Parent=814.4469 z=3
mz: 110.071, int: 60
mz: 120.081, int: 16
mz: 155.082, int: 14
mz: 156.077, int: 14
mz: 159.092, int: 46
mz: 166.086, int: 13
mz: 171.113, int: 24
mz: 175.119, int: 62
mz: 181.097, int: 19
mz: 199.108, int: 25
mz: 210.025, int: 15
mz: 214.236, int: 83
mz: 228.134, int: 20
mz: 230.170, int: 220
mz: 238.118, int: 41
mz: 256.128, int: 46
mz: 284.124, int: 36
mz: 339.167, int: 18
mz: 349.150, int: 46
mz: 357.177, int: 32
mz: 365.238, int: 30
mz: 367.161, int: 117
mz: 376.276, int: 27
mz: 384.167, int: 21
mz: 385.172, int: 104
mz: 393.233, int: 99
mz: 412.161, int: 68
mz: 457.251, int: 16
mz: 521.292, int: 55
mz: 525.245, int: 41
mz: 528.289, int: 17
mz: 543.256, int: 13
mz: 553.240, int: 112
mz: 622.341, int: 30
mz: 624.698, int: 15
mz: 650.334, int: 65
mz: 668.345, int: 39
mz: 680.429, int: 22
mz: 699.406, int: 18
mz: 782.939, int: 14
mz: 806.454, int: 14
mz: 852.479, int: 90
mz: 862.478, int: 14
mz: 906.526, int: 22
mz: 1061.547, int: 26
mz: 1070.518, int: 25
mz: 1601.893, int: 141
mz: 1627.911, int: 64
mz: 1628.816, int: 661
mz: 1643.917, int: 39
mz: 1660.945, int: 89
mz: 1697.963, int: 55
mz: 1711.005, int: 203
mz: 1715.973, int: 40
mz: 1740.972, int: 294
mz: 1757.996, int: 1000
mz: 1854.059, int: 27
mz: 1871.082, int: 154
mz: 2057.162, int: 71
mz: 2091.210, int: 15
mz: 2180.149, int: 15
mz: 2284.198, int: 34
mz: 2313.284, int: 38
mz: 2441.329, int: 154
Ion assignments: 155.08 int. GP, 159.09 imm. W, 171.11 int. PT-CO, 175.12 y1, 181.10 int. PT-H2O, 199.11 int. PT, 230.17 cleaved tag, 256.13 a3, 284.12 b3, 357.18 a4, 367.16 b4-H2O, 385.17 b4, 457.25 y4, 528.29 y5, 553.24 b5-H2O, 680.43 int. PPK[TMT6plex]Q, 852.48 y8, 906.53 int. PPK[TMT6plex]QPE, 1061.55 y10-NH3, 1643.92 y13-NH3, 1660.95 y13, 1740.97 y14-NH3, 1758.00 y14, 1854.06 y15-NH3, 1871.08 y15, 2057.16 y16, 2441.33 prec
Sequence: [Acetyl]-SGPTWLPPK[TMT6plex]QPEPARAPQGR
Conf.: fairly high, 90%
Not ruled out: none in contention
Modifications: acetylation on the N-terminus and a TMT 6/10/11-plex tag on K9; Formula: C107[13C]4H174N31[15N]O30; Mass error: +0.4 ppm; Matched intensity: 57%; Backbone bonds with an ion: 9 of 19; Source protein: Thyroid receptor-interacting protein 6 (TRIP6, Q15654); Protein positions: 2-21; Order not fixed by the main ion series: S1-P3, P8-E12, P13-R15, P17-G19

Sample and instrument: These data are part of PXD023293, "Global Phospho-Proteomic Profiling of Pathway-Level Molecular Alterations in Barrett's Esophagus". Sample source (organism): Homo sapiens. Experimental condition: material: esophageal biopsy; multiplexed: Barrett's esophagus, paired adjacent normal and non-Barrett's control biopsies. Digestion protease: trypsin. Analysis was carried out on Q Exactive HF-X. Fragment m/z values are singly charged equivalents where a charge could be assigned, and as recorded otherwise.